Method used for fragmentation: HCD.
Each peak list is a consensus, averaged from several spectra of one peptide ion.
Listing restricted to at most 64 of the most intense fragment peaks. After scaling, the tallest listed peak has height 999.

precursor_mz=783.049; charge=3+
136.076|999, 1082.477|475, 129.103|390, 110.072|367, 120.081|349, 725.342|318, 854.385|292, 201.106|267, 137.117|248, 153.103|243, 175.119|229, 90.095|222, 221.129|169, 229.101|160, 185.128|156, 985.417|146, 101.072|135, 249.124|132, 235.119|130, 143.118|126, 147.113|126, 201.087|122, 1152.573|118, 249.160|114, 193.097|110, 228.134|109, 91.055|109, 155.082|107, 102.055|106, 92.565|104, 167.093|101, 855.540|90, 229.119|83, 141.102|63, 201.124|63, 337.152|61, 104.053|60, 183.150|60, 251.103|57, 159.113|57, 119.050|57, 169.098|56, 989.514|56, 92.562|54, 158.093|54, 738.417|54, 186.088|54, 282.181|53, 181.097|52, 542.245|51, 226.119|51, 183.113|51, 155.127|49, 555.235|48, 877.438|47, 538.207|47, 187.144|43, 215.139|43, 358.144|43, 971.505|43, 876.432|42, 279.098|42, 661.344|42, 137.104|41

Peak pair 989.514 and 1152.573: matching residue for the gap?
Delta = 163.059; match: tyrosine (Y) (residue mass 163.063).

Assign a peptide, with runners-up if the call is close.
  LNAQPHGASLYLPMEGLNCYR (99%)

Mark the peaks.
y1 +R 175.119
y4 +NCY 555.235
y6 +GL 725.342
y7 +E 854.385
y8 +M 985.417
y9 +P 1082.477
b2 +LN 228.134
b6 661.344
b9 +GAS 876.432
b10 +L 989.514
b11 +Y 1152.573
y1-17 158.093
y4-17 538.207
b10-18 971.505
int SL-18 183.113
int NA 186.088
int PM-28 201.106
int SL 201.124
int QP 226.119
int PM 229.101
int PH 235.119
int PME 358.144
Q immonium 101.072
E immonium 102.055
M immonium 104.053
H immonium 110.072
Y immonium 136.076
b9 13C 877.438

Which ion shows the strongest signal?
m/z 136.076 represents Y immonium, namely the immonium ion of tyrosine.

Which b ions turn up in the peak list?
b2, b6, b9, b10 and b11.

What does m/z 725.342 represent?
That's y6 at m/z 725.342, in other words the last 6 residues (GLNCYR), charge 1+.